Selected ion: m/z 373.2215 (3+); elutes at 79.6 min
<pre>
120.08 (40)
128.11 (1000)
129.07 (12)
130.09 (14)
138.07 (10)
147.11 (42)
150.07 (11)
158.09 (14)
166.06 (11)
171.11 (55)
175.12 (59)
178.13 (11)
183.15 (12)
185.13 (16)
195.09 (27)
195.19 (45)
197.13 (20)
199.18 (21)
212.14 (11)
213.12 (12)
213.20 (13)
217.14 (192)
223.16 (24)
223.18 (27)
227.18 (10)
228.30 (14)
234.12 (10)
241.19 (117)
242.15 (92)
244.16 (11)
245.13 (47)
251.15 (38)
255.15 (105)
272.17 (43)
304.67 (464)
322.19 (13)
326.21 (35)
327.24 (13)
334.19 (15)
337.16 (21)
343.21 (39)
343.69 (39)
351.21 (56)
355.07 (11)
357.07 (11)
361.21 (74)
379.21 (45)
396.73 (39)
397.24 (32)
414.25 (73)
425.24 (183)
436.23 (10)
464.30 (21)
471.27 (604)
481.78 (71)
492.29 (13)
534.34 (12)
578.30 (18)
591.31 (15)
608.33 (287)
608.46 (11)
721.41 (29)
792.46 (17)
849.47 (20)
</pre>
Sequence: [Acetyl]-LLGALHGAAPR
P(correct): 90%
Other contenders: none
Mods: acetylation on the N-terminus
Molecular formula: C50H84N16O13
Share of listed intensity explained: 80%
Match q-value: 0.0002
Neutral mass: 1116.643 Da
Peaks accounted for:
128.11,a(1)
129.07,int(GA)
158.09,y(1)-17
171.11,int(LG)
175.12,y(1)
185.13,int(AL)
195.09,int(HG)
223.16,int(LH-28)
241.19,a(2)
242.15,int(LGA)
251.15,int(LH)
255.15,y(2)-17
272.17,y(2)
304.67,y(6)(2+)
322.19,int(ALH)
337.16,int(HGAA)
343.21,y(3)
361.21,y(7)(2+)
379.21,int(GALH)
396.73,y(8)(2+)
397.24,b(4)
414.25,y(4)
425.24,y(9)(2+)
471.27,y(5)
481.78,y(10)(2+)
608.33,y(6)
721.41,y(7)
849.47,y(9)

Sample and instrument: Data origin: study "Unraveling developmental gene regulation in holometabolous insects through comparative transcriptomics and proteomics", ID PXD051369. The sample was sourced from Bombyx mori. Recorded for this sample: material: whole animal; time: pupa, day 3 post-pupation; stage: pupa. The proteins had been digested by trypsin. The fragmentation method was HCD, and the measurements were made on Orbitrap Exploris 480.